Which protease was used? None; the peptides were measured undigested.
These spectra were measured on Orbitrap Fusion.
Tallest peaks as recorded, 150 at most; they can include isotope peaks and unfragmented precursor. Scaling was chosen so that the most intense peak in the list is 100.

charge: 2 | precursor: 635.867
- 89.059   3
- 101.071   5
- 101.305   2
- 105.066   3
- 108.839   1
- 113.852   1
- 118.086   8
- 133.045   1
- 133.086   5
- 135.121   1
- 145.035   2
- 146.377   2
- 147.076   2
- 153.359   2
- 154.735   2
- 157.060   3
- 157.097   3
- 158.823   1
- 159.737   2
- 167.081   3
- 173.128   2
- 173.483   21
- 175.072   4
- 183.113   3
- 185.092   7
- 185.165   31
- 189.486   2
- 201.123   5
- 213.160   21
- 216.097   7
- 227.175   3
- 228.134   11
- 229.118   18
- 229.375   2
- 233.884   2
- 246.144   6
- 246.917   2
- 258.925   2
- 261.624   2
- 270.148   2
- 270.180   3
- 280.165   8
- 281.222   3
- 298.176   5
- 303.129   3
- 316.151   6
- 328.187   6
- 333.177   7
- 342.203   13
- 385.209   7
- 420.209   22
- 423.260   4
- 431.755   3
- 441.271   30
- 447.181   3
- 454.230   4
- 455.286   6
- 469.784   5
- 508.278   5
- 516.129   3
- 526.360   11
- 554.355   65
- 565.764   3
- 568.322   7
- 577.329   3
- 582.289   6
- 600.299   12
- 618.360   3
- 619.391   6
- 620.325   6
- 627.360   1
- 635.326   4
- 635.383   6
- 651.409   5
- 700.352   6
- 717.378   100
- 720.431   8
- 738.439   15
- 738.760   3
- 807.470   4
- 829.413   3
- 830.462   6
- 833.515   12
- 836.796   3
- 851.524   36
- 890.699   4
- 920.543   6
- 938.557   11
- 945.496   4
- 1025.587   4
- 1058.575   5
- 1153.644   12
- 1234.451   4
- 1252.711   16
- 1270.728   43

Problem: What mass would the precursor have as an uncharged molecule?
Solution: Using (m/z − 1.00728) × 2, the mass is 1269.719 Da.

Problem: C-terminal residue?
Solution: Residue: valine (V).

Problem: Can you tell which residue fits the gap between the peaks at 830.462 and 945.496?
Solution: They sit 115.034 apart, and that matches aspartate (D) (residue mass 115.027).

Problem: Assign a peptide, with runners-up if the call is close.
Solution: VLLDLPSISSQV
Probability correct: 0.99
Alternative assignments: none

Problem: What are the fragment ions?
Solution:
717.378 → y7
554.355 → b5
1270.728 → prec
851.524 → b8
185.165 → a2
441.271 → b4
420.209 → y4
213.160 → b2
229.118 → y2-17
738.439 → b7
342.203 → int(LLD)
600.299 → int(PSISSQ)
1153.644 → b11
833.515 → b8-18
938.557 → b9
526.360 → a5
228.134 → y2-18
720.431 → b7-18
118.086 → y1
280.165 → int(LPS-18)
216.097 → int(SQ)
385.209 → int(PSIS)
333.177 → y3
185.092 → int(PS)
316.151 → y3-17
455.286 → int(LLDL)
700.352 → y7-17
620.325 → y6
830.462 → y8
920.543 → b9-18
246.144 → y2
201.123 → int(SI)
298.176 → int(LPS)
101.071 → imm. Q
1058.575 → y10
651.409 → b6
1025.587 → b10
175.072 → int(SS)
945.496 → y9
423.260 → b4-18
167.081 → int(PS-18)
157.097 → int(PS-28)
183.113 → int(SI-18)
303.129 → int(SSQ)
227.175 → int(LL)
157.060 → int(SS-18)
173.128 → int(SI-28)
147.076 → int(SS-28)

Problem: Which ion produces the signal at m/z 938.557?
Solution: The m/z 938.557 peak is b9, meaning the first 9 residues (VLLDLPSIS), charge 1+.

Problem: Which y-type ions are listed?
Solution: y1, y2, y3, y4, y6, y7, y8, y9 and y10.

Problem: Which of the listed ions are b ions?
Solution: b2, b4, b5, b6, b7, b8, b9, b10 and b11.

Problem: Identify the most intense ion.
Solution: m/z 717.378 corresponds to y7, i.e. the last 7 residues (PSISSQV), charge 1+.